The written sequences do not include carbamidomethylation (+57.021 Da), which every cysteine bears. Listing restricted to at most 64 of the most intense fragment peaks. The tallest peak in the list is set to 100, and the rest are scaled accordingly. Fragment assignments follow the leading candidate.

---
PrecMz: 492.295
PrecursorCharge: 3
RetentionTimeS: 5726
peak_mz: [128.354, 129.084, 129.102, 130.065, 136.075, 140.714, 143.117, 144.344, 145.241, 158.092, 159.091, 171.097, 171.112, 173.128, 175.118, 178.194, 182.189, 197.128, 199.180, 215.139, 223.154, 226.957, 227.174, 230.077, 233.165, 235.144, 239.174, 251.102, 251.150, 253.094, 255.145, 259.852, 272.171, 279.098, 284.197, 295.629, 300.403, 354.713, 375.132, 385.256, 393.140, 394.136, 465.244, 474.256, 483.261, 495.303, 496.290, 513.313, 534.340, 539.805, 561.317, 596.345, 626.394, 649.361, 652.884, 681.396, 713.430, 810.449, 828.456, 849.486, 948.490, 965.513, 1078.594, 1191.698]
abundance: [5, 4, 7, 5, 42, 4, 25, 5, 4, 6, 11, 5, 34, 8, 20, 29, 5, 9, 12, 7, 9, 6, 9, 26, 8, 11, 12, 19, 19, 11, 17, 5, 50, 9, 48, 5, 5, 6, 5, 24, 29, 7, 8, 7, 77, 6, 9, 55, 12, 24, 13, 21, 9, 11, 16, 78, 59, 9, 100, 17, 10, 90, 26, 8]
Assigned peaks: 175.118: y1 +R, 272.171: y2 +P, 385.256: y3 +I, 513.313: y4 +Q, 626.394: y5 +I, 713.430: y6 +S, 828.456: y7 +D, 965.513: y8 +H, 483.261: y8++, 1078.594: y9 +L, 539.805: y9++, 596.345: y10++ +L, 652.884: y11++ +L, 681.396: y12++ +G, 171.112: b2 +LG, 284.197: b3 +L, 849.486: b8, 158.092: y1-NH3, 255.145: y2-NH3, 495.303: y4-H2O, 496.290: y4-NH3, 810.449: y7-H2O, 948.490: y8-NH3, 474.256: y8-H2O++, 143.117: a2, 199.180: int(LL-CO), 223.154: int(LH-CO), 227.174: int(LL), 251.150: int(LH), 253.094: int(HD)
Call: LGLLLHDSIQIPR
Estimated probability: 99%
Molecular formula: C67H115N19O18; Calculated monoisotopic mass: 1473.8667 Da; Backbone bonds with an ion: 12 of 12; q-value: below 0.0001; Protein match: Dystrophin (DMD, P11532); Position in protein: 3234-3246; Organism: Homo sapiens; Measured neutral mass: 1473.863 Da

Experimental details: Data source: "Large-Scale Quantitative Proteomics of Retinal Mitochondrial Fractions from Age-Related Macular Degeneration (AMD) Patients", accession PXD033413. Species sampled: Homo sapiens. Recorded for this sample: material: retinal pigment epithelium, organelle-enriched fraction; clinical group: no AMD (Minnesota Grading System stage 1). Peptides were produced with trypsin as the protease. Analysis was carried out on Orbitrap Fusion Lumos.